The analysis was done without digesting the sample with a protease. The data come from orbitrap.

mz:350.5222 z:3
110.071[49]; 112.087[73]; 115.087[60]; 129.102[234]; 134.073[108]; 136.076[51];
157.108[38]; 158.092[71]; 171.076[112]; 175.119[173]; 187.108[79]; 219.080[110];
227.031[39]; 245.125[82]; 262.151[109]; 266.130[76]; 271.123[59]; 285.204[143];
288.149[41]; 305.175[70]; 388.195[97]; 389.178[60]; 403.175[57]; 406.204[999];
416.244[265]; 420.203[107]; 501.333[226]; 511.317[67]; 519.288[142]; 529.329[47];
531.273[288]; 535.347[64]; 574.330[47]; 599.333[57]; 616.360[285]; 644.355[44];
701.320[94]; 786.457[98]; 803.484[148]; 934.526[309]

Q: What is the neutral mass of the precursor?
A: 1048.545 Da. Working: subtract the proton mass 1.00728 from the m/z, then multiply by 3.

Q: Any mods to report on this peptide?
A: Nope.

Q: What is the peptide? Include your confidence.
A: DMRKIGSSR (0.99)

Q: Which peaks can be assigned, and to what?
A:
175.119  y1
262.151  y2
406.204  y4
519.288  y5
803.484  y7
934.526  y8
403.175  b3
531.273  b4
644.355  b5
157.108  y1-H2O
158.092  y1-NH3
245.125  y2-NH3
388.195  y4-H2O
389.178  y4-NH3
786.457  y7-NH3
219.080  a2
616.360  a5
285.204  int. RK
288.149  int. MR
416.244  int. MRK
529.329  int. MRKI
112.087  immonium R-NH3

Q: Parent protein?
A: DNA replication licensing factor MCM4 (MCM4, P33991), residues 716 to 724.

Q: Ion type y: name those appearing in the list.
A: y1, y2, y4, y5, y7 and y8.

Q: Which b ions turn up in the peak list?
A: b3, b4 and b5.

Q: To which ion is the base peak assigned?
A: The peak at m/z 406.204 is y4: the last 4 residues (GSSR), charge 1+.